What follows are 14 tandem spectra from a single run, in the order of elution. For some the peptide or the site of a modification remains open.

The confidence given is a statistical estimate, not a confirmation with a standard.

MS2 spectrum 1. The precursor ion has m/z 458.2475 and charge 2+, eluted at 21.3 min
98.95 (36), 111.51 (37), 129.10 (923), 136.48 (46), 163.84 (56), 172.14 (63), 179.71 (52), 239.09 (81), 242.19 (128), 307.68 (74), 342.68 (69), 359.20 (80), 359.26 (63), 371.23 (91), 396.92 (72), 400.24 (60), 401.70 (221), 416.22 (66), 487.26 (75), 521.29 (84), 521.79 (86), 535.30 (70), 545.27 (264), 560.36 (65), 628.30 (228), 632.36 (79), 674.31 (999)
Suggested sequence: no peptide assigned
Observed mass: 914.480 Da

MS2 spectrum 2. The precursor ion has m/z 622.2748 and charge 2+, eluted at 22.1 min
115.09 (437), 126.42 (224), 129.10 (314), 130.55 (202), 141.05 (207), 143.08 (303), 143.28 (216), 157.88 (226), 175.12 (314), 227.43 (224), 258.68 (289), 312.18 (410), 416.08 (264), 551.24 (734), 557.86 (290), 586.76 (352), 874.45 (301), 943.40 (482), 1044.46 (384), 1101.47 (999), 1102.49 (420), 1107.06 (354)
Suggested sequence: AAGTD(-18.01)GSDFQHR (weak); or AAGTDGSD(-18.01)FQHR (weak); or AAGTDGS(-18.01)DFQHR (very weak)
Positional isomers that this scan does not fully resolve.
From protein: Protein jagunal homolog 1 (JAGN1, Q8N5M9) | Observed mass: 1242.535 Da
Ion assignments (best match):
| m/z | ion |
|---|---|
| 115.09 | a2 |
| 143.08 | b2 |
| 175.12 | y1 |
| 312.18 | y2 |
| 551.24 | y10++ |
| 586.76 | y11++ |
| 943.40 | y8 |
| 1044.46 | y9 |
| 1101.47 | y10 |

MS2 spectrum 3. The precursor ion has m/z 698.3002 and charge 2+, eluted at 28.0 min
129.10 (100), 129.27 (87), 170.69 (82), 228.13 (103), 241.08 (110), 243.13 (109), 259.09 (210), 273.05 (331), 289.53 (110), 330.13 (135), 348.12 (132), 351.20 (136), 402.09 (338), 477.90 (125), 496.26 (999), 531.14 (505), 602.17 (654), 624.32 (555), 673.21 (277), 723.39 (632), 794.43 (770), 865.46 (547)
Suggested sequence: C(+39.99)EEEAAVQPHSR (moderate)
Observed mass: 1394.586 Da
Ion assignments:
| m/z | ion |
|---|---|
| 228.13 | internal-VQ |
| 241.08 | internal-EE-H2O |
| 259.09 | internal-EE |
| 273.05 | b2 |
| 330.13 | internal-EEA |
| 402.09 | b3 |
| 496.26 | y4 |
| 531.14 | b4 |
| 602.17 | b5 |
| 624.32 | y5 |
| 673.21 | b6 |
| 723.39 | y6 |
| 794.43 | y7 |
| 865.46 | y8 |

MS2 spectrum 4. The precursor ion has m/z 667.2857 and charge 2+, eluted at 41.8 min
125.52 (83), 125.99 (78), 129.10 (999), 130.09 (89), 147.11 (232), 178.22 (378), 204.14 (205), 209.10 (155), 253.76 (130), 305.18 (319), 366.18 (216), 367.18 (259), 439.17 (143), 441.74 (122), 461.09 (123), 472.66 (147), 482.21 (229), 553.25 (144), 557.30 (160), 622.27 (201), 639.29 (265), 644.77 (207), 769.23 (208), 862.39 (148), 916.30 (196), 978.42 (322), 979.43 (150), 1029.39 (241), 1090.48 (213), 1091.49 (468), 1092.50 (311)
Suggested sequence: C(+57.02)EAC(+57.02)HQ(-17.03)FITGK (moderate)
Observed mass: 1332.557 Da
Ion assignments:
| m/z | ion |
|---|---|
| 129.10 | y1-H2O |
| 130.09 | y1-NH3 |
| 147.11 | y1 |
| 204.14 | y2 |
| 305.18 | y3 |
| 769.23 | b6 |
| 916.30 | b7 |
| 1029.39 | b8 |

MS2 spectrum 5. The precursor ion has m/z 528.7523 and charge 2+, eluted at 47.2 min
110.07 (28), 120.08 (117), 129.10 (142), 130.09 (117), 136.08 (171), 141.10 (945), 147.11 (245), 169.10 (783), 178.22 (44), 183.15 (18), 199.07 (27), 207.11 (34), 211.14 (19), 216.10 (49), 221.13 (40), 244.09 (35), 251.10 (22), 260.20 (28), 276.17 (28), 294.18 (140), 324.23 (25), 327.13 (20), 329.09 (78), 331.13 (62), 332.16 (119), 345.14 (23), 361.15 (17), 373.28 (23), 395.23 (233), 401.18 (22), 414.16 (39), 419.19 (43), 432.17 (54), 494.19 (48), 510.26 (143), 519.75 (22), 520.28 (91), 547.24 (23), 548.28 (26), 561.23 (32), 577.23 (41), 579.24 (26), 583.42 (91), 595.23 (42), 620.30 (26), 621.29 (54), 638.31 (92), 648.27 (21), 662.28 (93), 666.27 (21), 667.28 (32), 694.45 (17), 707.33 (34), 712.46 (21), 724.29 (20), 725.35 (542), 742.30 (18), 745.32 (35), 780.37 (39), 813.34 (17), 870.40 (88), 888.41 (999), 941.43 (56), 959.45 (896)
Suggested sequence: PAYSQDTFK (very strong)
Calculated mass: 1055.4924 Da | From protein: Dolichyl-diphosphooligosaccharide--protein glycosyltransferase subunit 1 (RPN1, P04843) | Observed mass: 1055.490 Da
Ion assignments:
| m/z | ion |
|---|---|
| 120.08 | Imm-F |
| 129.10 | y1-H2O |
| 130.09 | y1-NH3 |
| 136.08 | Imm-Y |
| 141.10 | a2 |
| 147.11 | y1 |
| 169.10 | b2 |
| 216.10 | internal-SQ |
| 244.09 | internal-QD |
| 251.10 | internal-YS |
| 276.17 | y2-H2O |
| 294.18 | y2 |
| 327.13 | internal-QDT-H2O |
| 331.13 | internal-SQD |
| 332.16 | b3 |
| 345.14 | internal-QDT |
| 395.23 | y3 |
| 401.18 | b4-H2O |
| 419.19 | b4 |
| 432.17 | internal-SQDT |
| 494.19 | internal-YSQD |
| 510.26 | y4 |
| 519.75 | precursor-H2O++ |
| 620.30 | y5-H2O |
| 621.29 | y5-NH3 |
| 638.31 | y5 |
| 662.28 | b6 |
| 707.33 | y6-H2O |
| 725.35 | y6 |
| 745.32 | b7-H2O |
| 870.40 | y7-H2O |
| 888.41 | y7 |
| 941.43 | y8-H2O |
| 959.45 | y8 |

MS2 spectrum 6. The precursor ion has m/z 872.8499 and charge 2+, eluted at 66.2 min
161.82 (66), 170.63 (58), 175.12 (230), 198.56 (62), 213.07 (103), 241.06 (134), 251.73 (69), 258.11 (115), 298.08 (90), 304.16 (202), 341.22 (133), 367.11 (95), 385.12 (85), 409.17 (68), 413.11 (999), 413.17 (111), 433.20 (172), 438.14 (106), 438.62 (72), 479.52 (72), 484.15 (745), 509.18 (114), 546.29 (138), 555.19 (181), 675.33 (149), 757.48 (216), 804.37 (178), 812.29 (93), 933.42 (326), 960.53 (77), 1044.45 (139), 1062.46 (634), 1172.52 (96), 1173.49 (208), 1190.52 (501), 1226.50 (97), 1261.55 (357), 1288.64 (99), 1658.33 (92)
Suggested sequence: C(+39.99)PGDAAQEEEELEER (moderate)
Observed mass: 1743.685 Da
Ion assignments:
| m/z | ion |
|---|---|
| 175.12 | y1 |
| 213.07 | a2 |
| 241.06 | b2 |
| 258.11 | internal-QE |
| 298.08 | b3 |
| 304.16 | y2 |
| 385.12 | a4 |
| 413.11 | b4 |
| 433.20 | y3 |
| 484.15 | b5 |
| 546.29 | y4 |
| 555.19 | b6 |
| 675.33 | y5 |
| 804.37 | y6 |
| 812.29 | b8 |
| 933.42 | y7 |
| 1044.45 | y8-H2O |
| 1062.46 | y8 |
| 1173.49 | y9-NH3 |
| 1190.52 | y9 |
| 1261.55 | y10 |

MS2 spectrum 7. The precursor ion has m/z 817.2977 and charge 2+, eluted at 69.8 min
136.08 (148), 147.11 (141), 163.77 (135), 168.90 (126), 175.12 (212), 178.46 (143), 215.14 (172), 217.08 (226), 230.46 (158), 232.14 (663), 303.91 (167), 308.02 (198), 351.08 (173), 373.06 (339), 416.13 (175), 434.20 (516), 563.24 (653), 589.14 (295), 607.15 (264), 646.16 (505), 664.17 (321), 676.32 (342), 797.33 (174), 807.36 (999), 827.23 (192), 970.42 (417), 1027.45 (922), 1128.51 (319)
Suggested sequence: C(+39.99)SC(+57.02)DTGYMLESDGR (moderate)
Observed mass: 1632.581 Da
Ion assignments:
| m/z | ion |
|---|---|
| 136.08 | Imm-Y |
| 175.12 | y1 |
| 217.08 | internal-DT |
| 232.14 | y2 |
| 373.06 | b3-H2O |
| 434.20 | y4 |
| 563.24 | y5 |
| 589.14 | b5-H2O |
| 607.15 | b5 |
| 646.16 | b6-H2O |
| 664.17 | b6 |
| 676.32 | y6 |
| 807.36 | y7 |
| 827.23 | b7 |
| 970.42 | y8 |
| 1027.45 | y9 |
| 1128.51 | y10 |

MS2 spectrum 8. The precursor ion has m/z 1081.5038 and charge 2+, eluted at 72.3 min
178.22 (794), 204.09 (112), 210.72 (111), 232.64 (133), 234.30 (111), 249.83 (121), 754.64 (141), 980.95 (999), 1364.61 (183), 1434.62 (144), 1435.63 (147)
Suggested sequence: VWTGPWAPHMNSVHMNQLG (weak)
Observed mass: 2160.993 Da
Ion assignments:
| m/z | ion |
|---|---|
| 1364.61 | b12 |
| 1435.63 | y13 |

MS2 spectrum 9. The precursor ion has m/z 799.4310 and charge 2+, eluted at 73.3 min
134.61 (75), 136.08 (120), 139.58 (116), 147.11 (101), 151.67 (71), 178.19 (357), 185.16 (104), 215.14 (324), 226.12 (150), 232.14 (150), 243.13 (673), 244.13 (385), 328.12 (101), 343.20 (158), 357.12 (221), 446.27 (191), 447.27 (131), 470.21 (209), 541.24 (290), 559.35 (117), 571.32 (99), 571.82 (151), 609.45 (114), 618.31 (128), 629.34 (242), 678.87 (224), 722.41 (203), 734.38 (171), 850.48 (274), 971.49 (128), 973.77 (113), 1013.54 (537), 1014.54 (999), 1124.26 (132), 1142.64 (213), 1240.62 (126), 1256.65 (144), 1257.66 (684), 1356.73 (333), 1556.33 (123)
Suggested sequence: LEVN(+0.98)KYQYLLTGR (very strong)
Calculated mass: 1596.8512 Da | From protein: Metalloproteinase inhibitor 3 (TIMP3, P35625) | Observed mass: 1596.847 Da
Ion assignments:
| m/z | ion |
|---|---|
| 136.08 | Imm-Y |
| 215.14 | a2 |
| 232.14 | y2 |
| 243.13 | b2 |
| 343.20 | internal-VN(+0.98)K |
| 446.27 | y4 |
| 559.35 | y5 |
| 571.32 | y9++ |
| 722.41 | y6 |
| 734.38 | y12-NH3++ |
| 850.48 | y7 |
| 1013.54 | y8 |
| 1256.65 | y10 |

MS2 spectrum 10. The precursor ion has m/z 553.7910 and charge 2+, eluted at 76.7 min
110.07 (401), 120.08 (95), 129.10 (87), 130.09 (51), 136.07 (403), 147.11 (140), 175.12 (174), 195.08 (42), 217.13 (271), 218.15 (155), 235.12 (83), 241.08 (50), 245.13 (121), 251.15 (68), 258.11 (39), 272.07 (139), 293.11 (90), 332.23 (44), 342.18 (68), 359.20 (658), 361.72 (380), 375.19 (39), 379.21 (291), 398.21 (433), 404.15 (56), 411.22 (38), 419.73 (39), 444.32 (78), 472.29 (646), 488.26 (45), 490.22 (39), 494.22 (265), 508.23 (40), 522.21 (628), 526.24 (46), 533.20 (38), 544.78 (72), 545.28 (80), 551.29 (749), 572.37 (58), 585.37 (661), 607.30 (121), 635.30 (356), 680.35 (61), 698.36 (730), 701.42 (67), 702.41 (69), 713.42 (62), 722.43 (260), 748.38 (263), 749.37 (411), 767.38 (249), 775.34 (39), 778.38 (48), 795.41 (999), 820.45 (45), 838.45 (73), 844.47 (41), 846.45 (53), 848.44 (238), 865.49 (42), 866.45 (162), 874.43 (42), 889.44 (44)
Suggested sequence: C(+57.02)Q(-17.03)LHLLPSR (moderate)
Observed mass: 1105.567 Da
Ion assignments:
| m/z | ion |
|---|---|
| 110.07 | Imm-H |
| 175.12 | y1 |
| 245.13 | y2-NH3 |
| 272.07 | b2 |
| 342.18 | y3-NH3 |
| 359.20 | y3 |
| 361.72 | y6++ |
| 472.29 | y4 |
| 494.22 | a4 |
| 522.21 | b4 |
| 544.78 | precursor-H2O++ |
| 545.28 | precursor-H2O++ iso1 |
| 585.37 | y5 |
| 607.30 | a5 |
| 635.30 | b5 |
| 722.43 | y6 |
| 748.38 | b6 |

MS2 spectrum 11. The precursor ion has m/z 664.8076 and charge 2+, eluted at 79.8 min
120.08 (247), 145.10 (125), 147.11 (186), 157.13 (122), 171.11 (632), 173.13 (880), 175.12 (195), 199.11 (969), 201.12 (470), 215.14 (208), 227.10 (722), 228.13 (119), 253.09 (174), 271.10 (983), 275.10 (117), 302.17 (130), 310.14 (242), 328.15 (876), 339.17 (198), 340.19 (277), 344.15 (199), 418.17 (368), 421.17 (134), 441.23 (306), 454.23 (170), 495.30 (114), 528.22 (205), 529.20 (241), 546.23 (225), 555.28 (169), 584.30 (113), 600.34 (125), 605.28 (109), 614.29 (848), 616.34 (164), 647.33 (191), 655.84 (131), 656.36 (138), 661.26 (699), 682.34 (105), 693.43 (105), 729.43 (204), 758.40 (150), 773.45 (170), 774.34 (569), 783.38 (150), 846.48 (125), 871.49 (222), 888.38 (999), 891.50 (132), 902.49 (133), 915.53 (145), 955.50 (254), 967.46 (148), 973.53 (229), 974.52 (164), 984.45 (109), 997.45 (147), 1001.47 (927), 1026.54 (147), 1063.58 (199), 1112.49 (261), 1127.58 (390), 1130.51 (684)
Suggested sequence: TPELNLDQFHD (very strong)
Calculated mass: 1327.6044 Da | From protein: Calnexin (CANX, P27824) | Observed mass: 1327.601 Da
Ion assignments:
| m/z | ion |
|---|---|
| 120.08 | Imm-F |
| 171.11 | a2 |
| 199.11 | b2 |
| 227.10 | internal-PE |
| 228.13 | internal-LN |
| 253.09 | y2-H2O |
| 271.10 | y2 |
| 310.14 | b3-H2O |
| 328.15 | b3 |
| 340.19 | internal-PEL |
| 418.17 | y3 |
| 441.23 | b4 |
| 454.23 | internal-PELN |
| 528.22 | y4-H2O |
| 529.20 | y4-NH3 |
| 546.23 | y4 |
| 555.28 | b5 |
| 605.28 | y10-H2O++ |
| 614.29 | y10++ |
| 661.26 | y5 |
| 682.34 | internal-PELNLD |
| 774.34 | y6 |
| 783.38 | b7 |
| 888.38 | y7 |
| 984.45 | y8-NH3 |
| 1001.47 | y8 |
| 1112.49 | y9-H2O |
| 1130.51 | y9 |

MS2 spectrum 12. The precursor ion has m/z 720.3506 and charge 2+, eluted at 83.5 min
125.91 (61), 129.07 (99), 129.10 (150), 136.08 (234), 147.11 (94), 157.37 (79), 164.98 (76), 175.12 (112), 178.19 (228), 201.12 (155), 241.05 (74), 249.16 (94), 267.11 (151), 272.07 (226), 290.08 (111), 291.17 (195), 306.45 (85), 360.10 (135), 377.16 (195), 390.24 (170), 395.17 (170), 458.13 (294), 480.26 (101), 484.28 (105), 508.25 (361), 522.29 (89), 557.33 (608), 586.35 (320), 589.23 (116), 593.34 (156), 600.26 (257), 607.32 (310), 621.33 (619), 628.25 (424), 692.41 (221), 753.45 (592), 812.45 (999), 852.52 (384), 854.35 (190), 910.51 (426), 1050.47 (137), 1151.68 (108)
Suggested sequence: C(+39.99)SFLHPEPVVGSK (weak)
Observed mass: 1438.687 Da
Ion assignments:
| m/z | ion |
|---|---|
| 129.10 | y1-H2O |
| 147.11 | y1 |
| 291.17 | y3 |
| 360.10 | b3-H2O |
| 390.24 | y4 |
| 522.29 | internal-PEPVV |
| 586.35 | y6 |
| 600.26 | a5 |
| 628.25 | b5 |
| 812.45 | y8 |
| 854.35 | b7 |
| 1050.47 | b9 |

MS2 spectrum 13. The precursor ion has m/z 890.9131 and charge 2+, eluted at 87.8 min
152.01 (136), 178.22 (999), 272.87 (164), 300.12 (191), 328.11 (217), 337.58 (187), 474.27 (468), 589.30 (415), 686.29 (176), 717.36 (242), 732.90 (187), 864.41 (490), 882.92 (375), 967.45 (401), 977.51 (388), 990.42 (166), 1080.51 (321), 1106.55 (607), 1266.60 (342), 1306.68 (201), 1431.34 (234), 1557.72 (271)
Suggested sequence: EDTESLEIFQN(+0.98)EVAR (very strong)
Calculated mass: 1779.8163 Da | From protein: Endoplasmic reticulum resident protein 44 (ERP44, Q9BS26) | Observed mass: 1779.812 Da
Ion assignments:
| m/z | ion |
|---|---|
| 328.11 | b3-H2O |
| 474.27 | y4 |
| 589.30 | y5 |
| 717.36 | y6 |
| 864.41 | y7 |
| 977.51 | y8 |
| 1106.55 | y9 |
| 1306.68 | y11 |

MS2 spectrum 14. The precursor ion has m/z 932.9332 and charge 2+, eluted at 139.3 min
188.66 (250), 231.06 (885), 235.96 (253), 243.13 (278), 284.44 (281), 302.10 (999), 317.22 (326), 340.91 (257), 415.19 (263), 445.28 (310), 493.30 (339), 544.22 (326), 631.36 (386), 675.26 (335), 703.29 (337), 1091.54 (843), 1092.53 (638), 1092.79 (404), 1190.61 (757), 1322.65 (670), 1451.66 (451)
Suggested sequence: N(+0.98)DALEMVEETTWQGLK (very strong)
Calculated mass: 1863.8560 Da | From protein: Very long-chain specific acyl-CoA dehydrogenase, mitochondrial (ACADVL, P49748) | Observed mass: 1863.852 Da
Ion assignments:
| m/z | ion |
|---|---|
| 231.06 | b2 |
| 243.13 | internal-LE |
| 302.10 | b3 |
| 317.22 | y3 |
| 415.19 | b4 |
| 445.28 | y4 |
| 544.22 | b5 |
| 631.36 | y5 |
| 675.26 | b6 |
| 1091.54 | y9 |
| 1190.61 | y10 |

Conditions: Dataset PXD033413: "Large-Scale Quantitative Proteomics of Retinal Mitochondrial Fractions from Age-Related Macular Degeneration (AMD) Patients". Biological source: Homo sapiens. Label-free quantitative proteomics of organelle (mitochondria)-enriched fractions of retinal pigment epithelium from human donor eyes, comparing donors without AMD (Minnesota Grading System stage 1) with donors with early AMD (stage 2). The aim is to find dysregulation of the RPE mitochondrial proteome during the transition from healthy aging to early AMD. Recorded for this sample: material: retinal pigment epithelium, organelle-enriched fraction; clinical group: early AMD (Minnesota Grading System stage 2). The digesting enzyme was trypsin. Acquisition was done on Orbitrap Fusion Lumos.